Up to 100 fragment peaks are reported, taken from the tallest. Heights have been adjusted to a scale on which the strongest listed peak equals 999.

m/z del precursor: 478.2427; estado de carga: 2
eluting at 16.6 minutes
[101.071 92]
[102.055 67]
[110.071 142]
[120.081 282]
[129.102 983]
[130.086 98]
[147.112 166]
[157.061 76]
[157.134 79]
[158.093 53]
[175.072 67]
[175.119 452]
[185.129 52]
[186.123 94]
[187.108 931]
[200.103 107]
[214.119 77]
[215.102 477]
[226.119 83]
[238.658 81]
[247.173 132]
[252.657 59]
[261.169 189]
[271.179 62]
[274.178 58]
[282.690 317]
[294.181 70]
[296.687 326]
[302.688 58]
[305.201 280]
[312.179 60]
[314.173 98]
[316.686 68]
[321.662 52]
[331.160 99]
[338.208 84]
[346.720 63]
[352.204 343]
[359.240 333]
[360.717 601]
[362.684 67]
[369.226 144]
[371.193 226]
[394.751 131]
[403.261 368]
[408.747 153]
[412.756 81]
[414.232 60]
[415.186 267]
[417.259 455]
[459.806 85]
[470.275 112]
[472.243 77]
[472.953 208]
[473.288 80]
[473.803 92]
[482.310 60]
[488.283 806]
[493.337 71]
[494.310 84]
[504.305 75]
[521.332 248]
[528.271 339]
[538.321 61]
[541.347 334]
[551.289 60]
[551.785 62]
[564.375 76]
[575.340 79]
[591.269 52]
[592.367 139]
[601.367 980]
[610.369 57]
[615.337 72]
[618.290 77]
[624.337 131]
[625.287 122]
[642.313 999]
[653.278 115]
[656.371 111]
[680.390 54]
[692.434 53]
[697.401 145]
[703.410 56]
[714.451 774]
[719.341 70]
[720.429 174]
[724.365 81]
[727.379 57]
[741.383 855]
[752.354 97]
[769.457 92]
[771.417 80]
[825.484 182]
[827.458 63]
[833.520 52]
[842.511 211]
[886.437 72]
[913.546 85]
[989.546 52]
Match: DVVNLCHR (secure)
Molecular formula: C39H66N14O12S | Precursor mass error: +0.3 ppm | Share of listed intensity explained: 28% | Backbone bonds with an ion: 6 of 7 | Taxon: Akkermansia muciniphila | Observed mass: 954.471 Da
Peak assignments: 642.313 y5+; 187.108 a2+; 741.383 y6+; 215.102 b2+; 175.119 y1+; 528.271 y4+; 415.186 y3+; 371.193 y6++; 110.071 imm(H); 625.287 y5-NH3+; 314.173 b3+; 724.365 y6-NH3+; 362.684 y6-NH3++; 312.179 y2+; 158.093 y1-NH3+; 321.662 y5++
Further peaks fit a co-eluting peptide: KRVHAQLLEALR/3 at m/z 478.63, with 359.240 y3+; 488.283 y4+; 521.332 b4+; 592.367 b5+; 601.367 y5+; 714.451 y6+; 720.429 b6+; 842.511 y7+; 913.546 y8+

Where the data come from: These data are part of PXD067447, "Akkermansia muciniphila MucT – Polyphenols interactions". The sample was taken from Akkermansia muciniphila ATCC BAA-835. The sample: strain: MucT (ATCC BAA-835); material: cells; medium: basal medium; treatment: vehicle control; time: 12 h. The enzyme used for digestion was trypsin. Recorded with HCD fragmentation (instrument: Orbitrap Exploris 480).